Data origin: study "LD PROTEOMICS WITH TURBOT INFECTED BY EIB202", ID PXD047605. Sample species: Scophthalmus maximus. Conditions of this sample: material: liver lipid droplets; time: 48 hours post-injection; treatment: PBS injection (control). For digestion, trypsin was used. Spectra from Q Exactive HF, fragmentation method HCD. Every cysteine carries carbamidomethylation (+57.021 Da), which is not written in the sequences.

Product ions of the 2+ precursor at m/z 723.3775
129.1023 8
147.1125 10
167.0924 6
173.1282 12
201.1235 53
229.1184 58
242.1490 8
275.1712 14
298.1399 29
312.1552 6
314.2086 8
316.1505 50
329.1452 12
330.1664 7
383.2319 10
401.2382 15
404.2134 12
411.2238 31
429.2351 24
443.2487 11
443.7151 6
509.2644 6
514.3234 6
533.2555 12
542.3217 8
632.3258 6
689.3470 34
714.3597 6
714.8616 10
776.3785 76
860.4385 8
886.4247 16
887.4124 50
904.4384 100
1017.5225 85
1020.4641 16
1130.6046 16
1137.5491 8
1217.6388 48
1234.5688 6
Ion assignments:
mz,ion
147.11,y1
275.17,y3
404.21,y4
533.26,y5
632.33,y6
689.35,y7
776.38,y8
904.44,y9
1017.52,y10
509.26,y10²⁺
1130.60,y11
1217.64,y12
229.12,b2
316.15,b3
429.24,b4
542.32,b5
129.10,y1-H2O
886.42,y9-H2O
887.41,y9-NH3
443.72,y9-H2O²⁺
298.14,b3-H2O
411.22,b4-H2O
201.12,a2
401.24,a4
514.32,a5
714.86,parent-NH3²⁺
242.15,int IQ
312.16,int ESL-H2O
314.21,int SLI
330.17,int ESL
443.25,int ESLI
Sequence: VESLIQSGVEEGAK
Certainty: 0.99
Modifications: none | Formula: C61H104N16O24 | Theoretical neutral mass: 1444.7409 Da | Backbone bonds with an ion: 11 of 13 | Observed mass: 1444.740 Da | Stretches of unproven order: V1-E2, G12-A13